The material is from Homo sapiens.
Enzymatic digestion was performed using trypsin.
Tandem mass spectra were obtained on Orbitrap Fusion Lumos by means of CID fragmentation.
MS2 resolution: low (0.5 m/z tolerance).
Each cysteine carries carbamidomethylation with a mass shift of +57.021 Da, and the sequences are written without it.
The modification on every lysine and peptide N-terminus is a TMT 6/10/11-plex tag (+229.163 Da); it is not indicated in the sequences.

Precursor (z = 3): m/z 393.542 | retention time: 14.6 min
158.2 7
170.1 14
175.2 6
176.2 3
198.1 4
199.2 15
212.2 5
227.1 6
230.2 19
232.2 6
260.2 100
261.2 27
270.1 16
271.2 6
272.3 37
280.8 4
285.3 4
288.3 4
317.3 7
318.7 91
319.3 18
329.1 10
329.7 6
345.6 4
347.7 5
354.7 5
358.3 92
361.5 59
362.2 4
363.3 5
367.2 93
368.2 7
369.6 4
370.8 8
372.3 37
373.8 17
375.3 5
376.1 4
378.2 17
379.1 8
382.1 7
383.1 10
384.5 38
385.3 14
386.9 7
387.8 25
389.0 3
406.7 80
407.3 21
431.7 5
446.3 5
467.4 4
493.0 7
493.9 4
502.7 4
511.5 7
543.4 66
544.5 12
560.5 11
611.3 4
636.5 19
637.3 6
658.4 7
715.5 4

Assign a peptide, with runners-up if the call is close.
HPGDPEAAR
Conf.: 0.99

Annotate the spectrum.
y1 (175.2); y5^2 (272.3); y3 (317.3); b4^2 (318.7); y6^2 (329.7); y7^2 (358.3); b1 or b5^2 (367.2); prec-H2O^3 (387.8); y8^2 (406.7); y5 (543.4); y5 iso1 (544.5); b4 (636.5); b4 iso1 (637.3); y6 (658.4)

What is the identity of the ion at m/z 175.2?
The peak at m/z 175.2 is assigned to y1, which represents the last residue (R), charge 1+.

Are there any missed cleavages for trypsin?
No, none.